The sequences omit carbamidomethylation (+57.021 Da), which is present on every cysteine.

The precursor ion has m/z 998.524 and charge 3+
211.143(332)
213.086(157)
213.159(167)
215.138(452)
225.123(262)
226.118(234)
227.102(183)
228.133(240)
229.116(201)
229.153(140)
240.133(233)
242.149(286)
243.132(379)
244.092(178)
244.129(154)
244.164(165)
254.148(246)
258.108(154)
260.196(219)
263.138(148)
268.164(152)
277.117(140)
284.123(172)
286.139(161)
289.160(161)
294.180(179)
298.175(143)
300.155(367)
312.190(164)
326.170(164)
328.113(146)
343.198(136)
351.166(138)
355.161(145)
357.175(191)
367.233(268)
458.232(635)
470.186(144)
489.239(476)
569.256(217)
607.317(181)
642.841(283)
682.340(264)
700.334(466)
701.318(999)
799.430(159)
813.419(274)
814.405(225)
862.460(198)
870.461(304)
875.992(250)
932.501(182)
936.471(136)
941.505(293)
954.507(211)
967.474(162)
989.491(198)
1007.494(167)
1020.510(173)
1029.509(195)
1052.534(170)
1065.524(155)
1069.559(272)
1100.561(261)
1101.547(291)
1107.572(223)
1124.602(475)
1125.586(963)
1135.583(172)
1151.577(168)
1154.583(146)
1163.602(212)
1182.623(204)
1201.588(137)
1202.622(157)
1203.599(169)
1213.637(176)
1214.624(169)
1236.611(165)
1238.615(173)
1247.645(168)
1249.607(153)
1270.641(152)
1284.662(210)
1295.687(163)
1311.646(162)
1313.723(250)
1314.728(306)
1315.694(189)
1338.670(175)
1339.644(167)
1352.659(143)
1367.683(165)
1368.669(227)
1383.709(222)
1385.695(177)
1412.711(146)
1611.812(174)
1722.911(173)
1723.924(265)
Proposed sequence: AVGIDLGTTNSAIAVLEGGEPTIIPN[Deamidated]AEGGR
Confidence: probable, 85%
Mods: deamidation on N26; Molecular formula: C128H213N35O47; Calculated monoisotopic mass: 2992.5353 Da; Intensity explained: 31%; Backbone bonds with an ion: 12 of 30; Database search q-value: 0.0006; Observed mass: 2992.550 Da; Residues the ladder does not order: A1-G3, I4-S11, V15-E17, G19-E20, P21-I23, P25-N26, A27-E28, G29-R31
Fragment ions:
228.133,b3
244.092,internal-EGG
258.108,internal-AEG
284.123,internal-GEP
286.139,internal-GID
289.160,y3
294.180,internal-PTI-H2O
300.155,internal-LEG
312.190,internal-PTI
326.170,internal-IPN[Deamidated]
343.198,internal-SAIA
351.166,y7++
357.175,internal-LEGG
470.186,internal-PN[Deamidated]AEG
489.239,y5
701.318,y7
814.405,y8
1029.509,b11
1100.561,b12
1107.572,y11-H2O
1125.586,y11
1213.637,b13
1236.611,y12-H2O
1284.662,b14
1311.646,y13
1368.669,y14
1383.709,y28++

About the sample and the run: The proteins had been digested by trypsin. Spectra were acquired by HCD fragmentation; the instrument was Q Exactive Plus.